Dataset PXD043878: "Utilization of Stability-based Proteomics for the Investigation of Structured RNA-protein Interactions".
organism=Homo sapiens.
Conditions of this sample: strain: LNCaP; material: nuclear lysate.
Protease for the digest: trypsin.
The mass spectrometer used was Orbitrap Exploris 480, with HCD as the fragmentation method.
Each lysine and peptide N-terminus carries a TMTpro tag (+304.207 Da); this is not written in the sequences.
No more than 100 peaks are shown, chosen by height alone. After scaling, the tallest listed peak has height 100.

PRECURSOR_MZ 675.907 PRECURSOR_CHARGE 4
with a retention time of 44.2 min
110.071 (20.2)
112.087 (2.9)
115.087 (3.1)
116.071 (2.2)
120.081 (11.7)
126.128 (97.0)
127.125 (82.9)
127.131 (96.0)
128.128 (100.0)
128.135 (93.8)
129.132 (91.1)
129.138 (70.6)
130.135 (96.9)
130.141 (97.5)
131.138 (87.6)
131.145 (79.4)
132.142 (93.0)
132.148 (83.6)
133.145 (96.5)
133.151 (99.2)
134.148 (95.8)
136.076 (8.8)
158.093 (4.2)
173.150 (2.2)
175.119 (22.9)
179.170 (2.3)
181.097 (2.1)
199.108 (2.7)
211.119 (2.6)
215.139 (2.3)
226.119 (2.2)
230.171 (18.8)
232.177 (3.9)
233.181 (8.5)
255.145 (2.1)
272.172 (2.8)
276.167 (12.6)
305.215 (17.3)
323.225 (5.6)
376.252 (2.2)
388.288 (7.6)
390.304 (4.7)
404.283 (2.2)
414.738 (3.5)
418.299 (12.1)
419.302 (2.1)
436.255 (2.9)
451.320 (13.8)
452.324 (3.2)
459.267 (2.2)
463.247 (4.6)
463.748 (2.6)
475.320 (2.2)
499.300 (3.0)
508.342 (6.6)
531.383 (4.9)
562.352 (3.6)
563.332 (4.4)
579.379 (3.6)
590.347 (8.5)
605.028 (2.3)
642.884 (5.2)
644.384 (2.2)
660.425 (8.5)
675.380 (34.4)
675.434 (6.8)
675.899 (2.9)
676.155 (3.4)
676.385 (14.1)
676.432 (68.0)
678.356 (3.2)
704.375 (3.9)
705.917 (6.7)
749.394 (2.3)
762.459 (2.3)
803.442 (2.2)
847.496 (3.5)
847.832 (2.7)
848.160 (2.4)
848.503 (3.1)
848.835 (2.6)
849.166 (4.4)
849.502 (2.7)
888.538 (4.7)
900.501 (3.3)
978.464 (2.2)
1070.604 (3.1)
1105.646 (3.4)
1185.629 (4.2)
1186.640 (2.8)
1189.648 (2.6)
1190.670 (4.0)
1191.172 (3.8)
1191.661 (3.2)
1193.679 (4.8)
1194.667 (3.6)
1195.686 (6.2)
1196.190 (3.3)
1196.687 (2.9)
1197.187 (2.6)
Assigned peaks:
175.12 → y1
1105.65 → y7
605.03 → y10^3+
418.30 → b1
531.38 → b2
660.43 → b3
888.54 → b5
158.09 → y1-NH3
390.30 → a1
112.09 → imm. R-NH3
120.08 → imm. F
305.22 → tag ion
126.13 → tag reporter
127.13 → tag reporter
127.13 → tag reporter
128.13 → tag reporter
128.14 → tag reporter
129.13 → tag reporter
129.14 → tag reporter
130.14 → tag reporter
130.14 → tag reporter
131.14 → tag reporter
131.15 → tag reporter
132.14 → tag reporter
132.15 → tag reporter
133.15 → tag reporter
133.15 → tag reporter
134.15 → tag reporter
419.30 → b1 isotope
Proposed sequence: ILELDQFKGQQGQKR, almost certain
Modifications: only the fixed ones
Theoretical neutral mass: 2699.5904 Da
Share of listed intensity explained: 79%
Backbone bonds with an ion: 6 of 14
Measured neutral mass: 2699.599 Da
Order taken from the database: L4-D5, Q6-K8, G9-K14